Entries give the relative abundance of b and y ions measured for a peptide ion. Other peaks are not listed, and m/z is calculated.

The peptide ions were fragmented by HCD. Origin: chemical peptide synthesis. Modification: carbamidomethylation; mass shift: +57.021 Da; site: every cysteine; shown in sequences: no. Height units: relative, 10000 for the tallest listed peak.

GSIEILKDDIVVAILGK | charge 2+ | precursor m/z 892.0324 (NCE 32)
147.113 <1700>[y1]  204.134 <7900>[y2]
258.145 <1500>[b3]  317.218 <10000>[y3]
387.187 <9800>[b4]  430.302 <3799>[y4]
500.271 <5698>[b5]  501.340 <4399>[y5]
542.798 <1300>[b10^2]  585.858 <1200>[y11^2]
592.332 <4399>[b11^2]  600.408 <2300>[y6]
613.356 <2800>[b6]  641.866 <3999>[b12^2]
677.385 <2800>[b13^2]  698.942 <2000>[y13^2]
763.464 <1600>[y14^2]  812.560 <700>[y8]
820.006 <1100>[y15^2]  856.477 <1500>[b8]
863.522 <200>[y16^2]  927.587 <1400>[y9]
971.504 <1899>[b9]  1042.614 <5498>[y10]
1084.589 <3201>[b10]  1170.709 <5698>[y11]
1183.657 <4199>[b11]  1282.725 <1000>[b12]
1283.793 <5400>[y12]  1353.762 <3000>[b13]
1396.877 <1000>[y13]  1466.846 <1100>[b14]

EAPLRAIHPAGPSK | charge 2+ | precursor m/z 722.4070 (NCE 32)
147.113 <900>[y1]  331.198 <2300>[y3]
388.219 <3601>[y4]  444.756 <2200>[b8^2]
459.256 <600>[y5]  556.309 <8301>[y6]
557.312 <2300>[b11^2]  622.367 <900>[y12^2]
649.354 <700>[b13^2]  657.886 <2000>[y13^2]
693.368 <800>[y7]  751.446 <1600>[b7]
888.505 <10000>[b8]  1056.595 <1899>[b10]
1113.616 <2200>[b11]

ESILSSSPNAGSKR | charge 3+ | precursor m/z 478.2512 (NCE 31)
175.119 <700>[y1]  217.082 <1300>[b2]
303.214 <100>[y2]  316.677 <300>[y6^2]
330.166 <800>[b3]  365.204 <10000>[y7^2]
390.246 <200>[y3]  408.720 <4399>[y8^2]
447.267 <1600>[y4]  452.236 <3000>[y9^2]
495.752 <9102>[y10^2]  518.305 <1600>[y5]
552.294 <3999>[y11^2]  608.836 <500>[y12^2]
632.347 <1600>[y6]  652.352 <200>[y13^2]
729.400 <5400>[y7]  816.432 <1200>[y8]
903.464 <1100>[y9]  990.496 <1100>[y10]

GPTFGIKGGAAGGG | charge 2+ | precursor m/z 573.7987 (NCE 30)
133.061 <4299>[y2]  155.081 <3601>[b2]
190.082 <4500>[y3]  256.129 <6001>[b3]
261.119 <1500>[y4]  332.156 <300>[y5]
389.178 <200>[y6]  403.198 <800>[b4]
408.224 <100>[b9^2]  446.199 <900>[y7]
460.219 <800>[b5]  479.261 <500>[b11^2]
507.772 <400>[b12^2]  536.283 <400>[b13^2]
545.288 <2700>[y13^2]  573.303 <3301>[b6]
574.294 <6699>[y8]  687.378 <2300>[y9]
701.398 <400>[b7]  744.400 <10000>[y10]
758.420 <400>[b8]  815.441 <500>[b9]
886.478 <2000>[b10]  891.468 <6401>[y11]
957.515 <3101>[b11]  992.516 <3201>[y12]
1014.537 <1500>[b12]

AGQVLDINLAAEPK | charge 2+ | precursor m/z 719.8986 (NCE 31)
129.066 <1600>[b2]  147.113 <1100>[y1]
244.166 <4199>[y2]  257.124 <10000>[b3]
356.193 <3701>[b4]  373.208 <1000>[y3]
444.245 <1300>[y4]  469.277 <700>[b5]
515.282 <1500>[y5]  584.304 <600>[b6]
628.366 <700>[y6]  697.388 <300>[b7]
742.409 <2500>[y7]  855.493 <2300>[y8]
970.520 <7100>[y9]  1066.589 <200>[b11]
1083.604 <8999>[y10]  1182.673 <3000>[y11]

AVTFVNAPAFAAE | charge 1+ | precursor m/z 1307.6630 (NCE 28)
219.098 <200>[y2]  272.160 <500>[b3]
419.229 <1400>[b4]  437.203 <800>[y4]
518.297 <1000>[b5]  605.293 <10000>[y6]
632.340 <900>[b6]  676.330 <1899>[y7]
703.377 <3999>[b7]  790.373 <400>[y8]
800.430 <200>[b8]  871.467 <300>[b9]
889.441 <100>[y9]  1018.536 <500>[b10]
1089.573 <400>[b11]  1160.610 <100>[b12]